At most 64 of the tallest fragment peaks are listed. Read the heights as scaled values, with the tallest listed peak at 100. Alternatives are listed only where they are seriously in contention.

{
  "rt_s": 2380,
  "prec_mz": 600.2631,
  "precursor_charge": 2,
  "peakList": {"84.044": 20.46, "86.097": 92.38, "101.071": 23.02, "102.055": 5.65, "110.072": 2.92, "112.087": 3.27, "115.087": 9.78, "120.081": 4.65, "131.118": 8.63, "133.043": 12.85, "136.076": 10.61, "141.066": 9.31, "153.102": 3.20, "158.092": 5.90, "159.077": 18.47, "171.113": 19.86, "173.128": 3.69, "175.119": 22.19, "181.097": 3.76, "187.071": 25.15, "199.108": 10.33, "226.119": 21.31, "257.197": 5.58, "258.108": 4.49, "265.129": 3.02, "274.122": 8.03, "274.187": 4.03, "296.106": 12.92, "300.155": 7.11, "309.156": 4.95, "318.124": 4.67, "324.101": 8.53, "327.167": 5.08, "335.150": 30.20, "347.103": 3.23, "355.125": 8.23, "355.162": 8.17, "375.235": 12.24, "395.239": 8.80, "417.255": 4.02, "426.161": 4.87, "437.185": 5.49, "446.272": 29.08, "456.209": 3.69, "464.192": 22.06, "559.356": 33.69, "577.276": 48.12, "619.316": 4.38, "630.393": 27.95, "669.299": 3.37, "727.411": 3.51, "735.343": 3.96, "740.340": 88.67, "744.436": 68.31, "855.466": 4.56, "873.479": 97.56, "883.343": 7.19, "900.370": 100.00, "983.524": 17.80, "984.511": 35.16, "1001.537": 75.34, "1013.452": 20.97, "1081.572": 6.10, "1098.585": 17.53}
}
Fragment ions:
  900.370 y6
  86.097 imm L/I
  740.340 y5
  577.276 y4
  335.150 y2
  187.071 b2
  175.119 y1
  464.192 y3
  1013.452 y7
  84.044 imm E-H2O
  159.077 a2
  296.106 C[Carbamidomethyl]Y-CO internal
  133.043 imm C(cam)
  136.076 imm Y
  324.101 C[Carbamidomethyl]Y internal
  274.122 IC[Carbamidomethyl] internal
  883.343 y6-NH3
  300.155 b3
  158.092 y1-NH3
  102.055 imm E
  437.185 IC[Carbamidomethyl]Y internal
  318.124 y2-NH3
  112.087 imm R-NH3
Peptide call: GEIC[Carbamidomethyl]YLEC[Carbamidomethyl]R (confidence 0.99)
PTMs: carbamidomethylation on C4 and carbamidomethylation on C8
Elemental formula: C49H78N14O17S2
Precursor mass error: +0.5 ppm
Intensity explained: 48%
Bond coverage: 7 of 8
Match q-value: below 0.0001
Source protein: Venom protein (G4VTQ2)
Position in protein: 51-59
Species: Schistosoma mansoni
Neutral mass: 1198.512 Da

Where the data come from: Source species: Schistosoma mansoni. Recorded for this sample: material: esophageal fragment; time: adult, 45 days after mouse infection. The protease used was trypsin.